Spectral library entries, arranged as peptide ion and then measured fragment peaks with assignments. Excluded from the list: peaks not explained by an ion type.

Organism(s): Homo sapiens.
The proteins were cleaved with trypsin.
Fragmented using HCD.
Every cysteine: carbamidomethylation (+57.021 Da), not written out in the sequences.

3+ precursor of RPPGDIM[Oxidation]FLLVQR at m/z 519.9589
moz = 120.081 rel_int = 33 annotation = immonium F
moz = 175.119 rel_int = 23 annotation = y1
moz = 286.152 rel_int = 10 annotation = y2-NH3
moz = 303.178 rel_int = 14 annotation = y2
moz = 318.677 rel_int = 6 annotation = b6^2
moz = 392.195 rel_int = 23 annotation = b7^2
moz = 402.246 rel_int = 43 annotation = y3
moz = 465.729 rel_int = 16 annotation = b8^2
moz = 498.625 rel_int = 14 annotation = prec-CH4SO^3
moz = 515.331 rel_int = 100 annotation = y4
moz = 522.273 rel_int = 7 annotation = b9^2
moz = 523.263 rel_int = 63 annotation = b5
moz = 628.414 rel_int = 38 annotation = y5
moz = 636.347 rel_int = 47 annotation = b6
moz = 719.383 rel_int = 5 annotation = b7-CH4SO
moz = 775.482 rel_int = 56 annotation = y6
moz = 783.382 rel_int = 36 annotation = b7
moz = 858.524 rel_int = 5 annotation = y7-CH4SO
moz = 902.459 rel_int = 11 annotation = a8
moz = 930.451 rel_int = 29 annotation = b8
moz = 1043.534 rel_int = 5 annotation = b9
Match confidence: 99%

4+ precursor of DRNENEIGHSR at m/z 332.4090
moz = 102.055 rel_int = 30 annotation = immonium E
moz = 110.072 rel_int = 71 annotation = immonium H
moz = 167.093 rel_int = 16 annotation = internal GH-CO
moz = 175.119 rel_int = 68 annotation = y1
moz = 195.088 rel_int = 26 annotation = internal GH
moz = 200.108 rel_int = 36 annotation = y3^2
moz = 219.614 rel_int = 13 annotation = y4-H2O^2
moz = 228.619 rel_int = 100 annotation = y4^2
moz = 255.109 rel_int = 28 annotation = b2-NH3
moz = 262.151 rel_int = 51 annotation = y2
moz = 272.135 rel_int = 27 annotation = b2
moz = 285.162 rel_int = 16 annotation = y5^2
moz = 340.677 rel_int = 36 annotation = y6-H2O^2
moz = 386.178 rel_int = 28 annotation = b3
moz = 399.210 rel_int = 15 annotation = y3
moz = 456.231 rel_int = 73 annotation = y4
moz = 515.220 rel_int = 14 annotation = b4
Match confidence: 99%